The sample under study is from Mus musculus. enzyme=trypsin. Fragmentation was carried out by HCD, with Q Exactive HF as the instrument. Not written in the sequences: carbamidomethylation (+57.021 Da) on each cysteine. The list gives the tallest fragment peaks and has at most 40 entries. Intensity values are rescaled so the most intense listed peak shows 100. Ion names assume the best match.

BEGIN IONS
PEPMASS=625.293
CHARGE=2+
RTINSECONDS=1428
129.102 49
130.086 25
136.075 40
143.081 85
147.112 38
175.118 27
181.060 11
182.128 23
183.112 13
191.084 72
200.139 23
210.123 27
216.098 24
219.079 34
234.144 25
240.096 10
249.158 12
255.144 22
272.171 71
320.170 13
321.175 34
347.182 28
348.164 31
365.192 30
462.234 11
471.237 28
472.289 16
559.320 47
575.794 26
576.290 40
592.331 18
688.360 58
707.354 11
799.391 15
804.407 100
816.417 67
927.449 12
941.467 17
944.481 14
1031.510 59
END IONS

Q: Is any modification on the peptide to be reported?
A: Nope.

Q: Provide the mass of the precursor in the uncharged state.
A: With 1.00728 as the proton mass, (m/z − 1.00728) × 2 = 1248.571 Da.

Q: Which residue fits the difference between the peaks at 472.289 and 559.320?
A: With a residue mass of 87.032, serine (S) matches the gap of 87.031.

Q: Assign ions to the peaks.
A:
mz,ion
175.118,y(1)
191.084,a(2)
219.079,b(2)
255.144,y(2)-NH3
272.171,y(2)
472.289,y(4)
559.320,y(5)
688.360,y(6)
799.391,y(7)-NH3
816.417,y(7)
927.449,y(8)-NH3
944.481,y(8)
1031.510,y(9)

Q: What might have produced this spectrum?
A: SMSQQESSIPR, 99%

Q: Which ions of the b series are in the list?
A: b2.